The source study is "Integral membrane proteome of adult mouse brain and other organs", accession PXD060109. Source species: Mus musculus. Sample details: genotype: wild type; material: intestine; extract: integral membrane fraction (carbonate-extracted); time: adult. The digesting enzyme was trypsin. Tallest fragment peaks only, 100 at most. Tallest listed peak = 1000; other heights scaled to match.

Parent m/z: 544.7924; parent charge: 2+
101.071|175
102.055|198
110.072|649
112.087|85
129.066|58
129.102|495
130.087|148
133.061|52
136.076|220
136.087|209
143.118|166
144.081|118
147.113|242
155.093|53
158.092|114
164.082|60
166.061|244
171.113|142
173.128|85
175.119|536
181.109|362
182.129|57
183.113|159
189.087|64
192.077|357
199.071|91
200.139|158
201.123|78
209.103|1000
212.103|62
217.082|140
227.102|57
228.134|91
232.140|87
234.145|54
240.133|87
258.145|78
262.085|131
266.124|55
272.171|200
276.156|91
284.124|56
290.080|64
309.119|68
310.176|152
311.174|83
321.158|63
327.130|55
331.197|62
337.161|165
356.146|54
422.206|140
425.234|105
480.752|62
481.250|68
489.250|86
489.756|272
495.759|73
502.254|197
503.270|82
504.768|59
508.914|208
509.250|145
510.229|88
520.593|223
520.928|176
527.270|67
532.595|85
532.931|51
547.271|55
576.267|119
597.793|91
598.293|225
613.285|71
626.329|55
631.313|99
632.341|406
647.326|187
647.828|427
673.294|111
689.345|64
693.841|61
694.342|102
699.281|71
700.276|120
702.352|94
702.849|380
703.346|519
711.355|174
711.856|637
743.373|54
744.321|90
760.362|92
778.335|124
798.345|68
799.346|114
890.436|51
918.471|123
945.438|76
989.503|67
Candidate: VAGTQPITC[Propionamide]K, tentative
Observed mass: 1087.570 Da
Marked peaks: imm. Q at 101.071; y1-H2O at 129.102; y1-NH3 at 130.087; a2 at 143.118; y1 at 147.113; b2 at 171.113; a3 at 200.139; b3 at 228.134; b4-H2O at 311.174; y2 at 321.158; y3 at 422.206; y5 at 632.341; y6-NH3 at 743.373; y8 at 918.471; y9 at 989.503